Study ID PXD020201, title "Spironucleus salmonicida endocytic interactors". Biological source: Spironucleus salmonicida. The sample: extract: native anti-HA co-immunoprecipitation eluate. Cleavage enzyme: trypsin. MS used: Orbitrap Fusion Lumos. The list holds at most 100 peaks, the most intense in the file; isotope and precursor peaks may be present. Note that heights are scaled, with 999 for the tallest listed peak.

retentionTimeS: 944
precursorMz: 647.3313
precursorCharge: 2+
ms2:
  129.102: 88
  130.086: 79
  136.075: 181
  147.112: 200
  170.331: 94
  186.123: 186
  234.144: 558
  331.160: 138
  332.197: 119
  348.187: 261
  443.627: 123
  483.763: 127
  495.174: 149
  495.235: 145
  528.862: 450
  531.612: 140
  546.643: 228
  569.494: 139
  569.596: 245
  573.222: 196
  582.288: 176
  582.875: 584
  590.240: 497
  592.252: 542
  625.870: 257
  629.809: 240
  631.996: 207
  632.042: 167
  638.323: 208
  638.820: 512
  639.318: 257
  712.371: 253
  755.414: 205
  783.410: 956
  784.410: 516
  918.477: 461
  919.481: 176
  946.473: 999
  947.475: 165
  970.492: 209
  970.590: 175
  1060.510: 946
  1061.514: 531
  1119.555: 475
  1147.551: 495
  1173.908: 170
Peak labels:
y1 +K 147.112
y2 +S 234.144
y3 +N 348.187
y5 +AY 582.288
b6 712.371
b7 +A 783.410
b8 +Y 946.473
b9 +N 1060.510
b10 +S 1147.551
y1-H2O 129.102
y1-NH3 130.086
y3-NH3 331.160
a2 186.123
a7 755.414
a8 918.477
a10 1119.555
parent-H2O 2+ 638.323
parent-NH3 2+ 638.820
Imm-Y 136.075
parent-NH3 2+ isotope 639.318
b7 isotope 784.410
a8 isotope 919.481
b8 isotope 947.475
b9 isotope 1061.514
Match: NVDRLNAYNSK, 99%
PTMs: none; Precursor error: +0.6 ppm; Share of listed intensity explained: 63%; Cleavages seen: 5 of 10; Taxon: Spironucleus salmonicida; Measured neutral mass: 1292.648 Da; Stretches of unproven order: N1-N6